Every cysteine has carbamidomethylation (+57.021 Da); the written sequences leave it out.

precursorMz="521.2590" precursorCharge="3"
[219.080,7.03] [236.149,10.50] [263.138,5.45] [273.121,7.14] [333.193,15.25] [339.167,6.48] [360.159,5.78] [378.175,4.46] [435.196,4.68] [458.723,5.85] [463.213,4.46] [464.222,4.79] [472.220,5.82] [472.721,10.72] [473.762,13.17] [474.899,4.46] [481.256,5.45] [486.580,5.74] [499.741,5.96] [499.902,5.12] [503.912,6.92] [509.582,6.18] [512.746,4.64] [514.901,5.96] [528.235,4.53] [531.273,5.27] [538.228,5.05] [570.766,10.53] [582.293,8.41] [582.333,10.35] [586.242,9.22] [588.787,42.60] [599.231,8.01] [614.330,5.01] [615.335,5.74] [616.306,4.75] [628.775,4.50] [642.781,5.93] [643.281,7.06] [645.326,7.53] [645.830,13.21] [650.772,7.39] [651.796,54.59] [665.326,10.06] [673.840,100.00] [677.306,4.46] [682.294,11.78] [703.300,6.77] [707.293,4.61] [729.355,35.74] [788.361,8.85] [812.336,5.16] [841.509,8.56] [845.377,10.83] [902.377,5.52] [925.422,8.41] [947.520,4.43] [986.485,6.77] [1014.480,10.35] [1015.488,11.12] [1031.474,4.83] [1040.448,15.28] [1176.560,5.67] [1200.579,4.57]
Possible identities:
- SQGIDDTRENIWK (firm, 99%)
PTMs: none
Monoisotopic mass: 1560.7532 Da
Intensity explained: 38%
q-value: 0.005
Stretches of unproven order: S1-Q2, T7-I11, W12-K13
Marked peaks: 333.193 -> y2+ +WK; 473.762 -> y7++; 531.273 -> y8++ +D; 1176.560 -> y9+ +D; 588.787 -> y9++; 645.326 -> y10++ +I; 673.840 -> y11++ +G; 273.121 -> b3+ +SQG; 665.326 -> y11-NH3++; 729.355 -> y12-NH3++; 599.231 -> b6-NH3+

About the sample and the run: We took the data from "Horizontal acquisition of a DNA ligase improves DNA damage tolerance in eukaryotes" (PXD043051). The biological material was derived from Adineta vaga. Recorded for this sample: material: whole animal soluble protein extract. The proteins had been digested by trypsin. Instrument used: timsTOF Pro.